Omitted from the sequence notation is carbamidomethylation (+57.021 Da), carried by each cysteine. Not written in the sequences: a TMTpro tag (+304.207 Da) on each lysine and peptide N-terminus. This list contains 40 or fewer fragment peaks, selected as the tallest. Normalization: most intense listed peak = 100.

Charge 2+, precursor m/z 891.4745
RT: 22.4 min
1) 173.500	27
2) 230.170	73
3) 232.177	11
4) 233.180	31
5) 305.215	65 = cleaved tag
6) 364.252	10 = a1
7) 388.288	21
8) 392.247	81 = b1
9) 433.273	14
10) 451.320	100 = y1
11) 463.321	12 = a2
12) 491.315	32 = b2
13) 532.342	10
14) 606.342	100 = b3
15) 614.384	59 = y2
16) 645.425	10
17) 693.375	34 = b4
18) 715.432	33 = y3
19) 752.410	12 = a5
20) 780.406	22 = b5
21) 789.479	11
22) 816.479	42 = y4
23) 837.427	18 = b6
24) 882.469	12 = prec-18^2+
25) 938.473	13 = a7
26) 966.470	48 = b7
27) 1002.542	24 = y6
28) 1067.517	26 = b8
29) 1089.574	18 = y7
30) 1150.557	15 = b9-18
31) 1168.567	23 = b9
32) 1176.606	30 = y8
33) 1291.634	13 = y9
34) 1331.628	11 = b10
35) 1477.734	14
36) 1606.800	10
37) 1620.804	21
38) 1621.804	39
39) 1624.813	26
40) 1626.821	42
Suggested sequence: SVDSSGETTYK (confidence 99%)
PTMs: only the fixed ones
Mass error: +0.2 ppm
Share of listed intensity explained: 70%
Bonds covered: 10 of 10
Source protein: Phosphatidylinositol 4-phosphate 5-kinase type-1 alpha (Pip5k1a, D3ZSI8)
Protein positions: 52-62
Residues the ladder does not order: none

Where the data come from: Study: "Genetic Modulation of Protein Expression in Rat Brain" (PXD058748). organism=Rattus norvegicus. Enzymatic digestion was performed using trypsin. The instrument in this experiment was Orbitrap Fusion; ions were fragmented by HCD.